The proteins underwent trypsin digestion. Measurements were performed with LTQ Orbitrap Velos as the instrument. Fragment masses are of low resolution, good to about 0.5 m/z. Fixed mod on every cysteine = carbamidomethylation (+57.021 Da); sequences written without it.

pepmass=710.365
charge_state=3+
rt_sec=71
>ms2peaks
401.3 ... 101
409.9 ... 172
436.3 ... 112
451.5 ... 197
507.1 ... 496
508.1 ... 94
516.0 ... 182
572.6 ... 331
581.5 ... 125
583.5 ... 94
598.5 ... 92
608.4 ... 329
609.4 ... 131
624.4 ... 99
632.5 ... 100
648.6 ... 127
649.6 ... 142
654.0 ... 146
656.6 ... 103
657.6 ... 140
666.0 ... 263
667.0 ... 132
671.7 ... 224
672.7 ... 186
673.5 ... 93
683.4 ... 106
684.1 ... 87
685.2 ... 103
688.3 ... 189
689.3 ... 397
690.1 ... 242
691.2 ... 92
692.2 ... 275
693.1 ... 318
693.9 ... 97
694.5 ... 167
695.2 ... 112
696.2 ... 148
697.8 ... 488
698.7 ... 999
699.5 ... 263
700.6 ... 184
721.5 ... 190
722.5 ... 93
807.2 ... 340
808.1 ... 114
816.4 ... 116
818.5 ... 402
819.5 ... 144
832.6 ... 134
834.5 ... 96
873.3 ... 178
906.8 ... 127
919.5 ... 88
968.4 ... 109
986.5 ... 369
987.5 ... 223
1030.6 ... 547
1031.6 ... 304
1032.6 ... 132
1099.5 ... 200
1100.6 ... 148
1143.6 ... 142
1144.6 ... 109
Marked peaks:
y3+: 436.3
y5+: 608.4
y6+: 721.5
y7+: 818.5
y7++: 409.9
y8+: 919.5
y9+: 1030.6
y9++: 516.0
y10+: 1143.6
y10++: 572.6
y15++: 807.2
y17++: 906.8
b10+: 986.5
b11+: 1099.5
b13++: 656.6
y5+ M+1: 609.4
y6+ M+1: 722.5
y7+ M+1: 819.5
b10+ M+1: 987.5
y9+ M+1: 1031.6
b11+ M+1: 1100.6
y10+ M+1: 1144.6
Assignment: GLM(+15.99)AKPDGSIIE(-18.01)TPITANFR (confidence 0.65) or GLM(+15.99)AKPDGSIIET(-18.01)PITANFR (confidence 0.20)
The site of the modification is ambiguous.
Neutral mass: 2128.073 Da